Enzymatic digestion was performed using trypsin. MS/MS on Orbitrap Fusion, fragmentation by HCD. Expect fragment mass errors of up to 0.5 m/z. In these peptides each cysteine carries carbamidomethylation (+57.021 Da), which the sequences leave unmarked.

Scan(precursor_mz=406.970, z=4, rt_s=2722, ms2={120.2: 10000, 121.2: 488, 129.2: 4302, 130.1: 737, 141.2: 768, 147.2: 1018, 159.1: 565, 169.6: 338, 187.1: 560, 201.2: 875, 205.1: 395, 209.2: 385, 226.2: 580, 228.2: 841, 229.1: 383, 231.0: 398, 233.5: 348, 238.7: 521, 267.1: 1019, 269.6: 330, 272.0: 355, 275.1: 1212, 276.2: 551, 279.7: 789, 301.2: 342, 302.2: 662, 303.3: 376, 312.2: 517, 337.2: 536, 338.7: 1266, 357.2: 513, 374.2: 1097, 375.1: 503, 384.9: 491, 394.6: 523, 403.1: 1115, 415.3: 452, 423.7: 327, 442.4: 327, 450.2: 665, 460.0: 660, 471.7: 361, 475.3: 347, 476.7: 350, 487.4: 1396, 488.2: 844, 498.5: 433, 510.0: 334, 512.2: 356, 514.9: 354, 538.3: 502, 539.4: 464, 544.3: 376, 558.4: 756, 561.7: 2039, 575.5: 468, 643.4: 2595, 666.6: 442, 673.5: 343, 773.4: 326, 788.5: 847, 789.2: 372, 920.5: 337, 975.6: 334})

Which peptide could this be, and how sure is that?
FFKDLGEDDALVKK - high

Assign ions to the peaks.
120.2 is Imm-F, 129.2 is y1-H2O+, 487.4 is y4+, 275.1 is y2+, 374.2 is y3+, 267.1 is a2+, 147.2 is y1+, 788.5 is y7+, 558.4 is y5+, 538.3 is b4+, 544.3 is y10++, 673.5 is y6+

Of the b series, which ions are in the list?
b4.

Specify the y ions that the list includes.
y1, y2, y3, y4, y5, y6, y7 and y10.

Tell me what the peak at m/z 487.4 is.
It is y4+ at m/z 487.4: the last 4 residues (LVKK), charge 1+.

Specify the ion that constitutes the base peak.
m/z 120.2 represents Imm-F, namely the immonium ion of phenylalanine.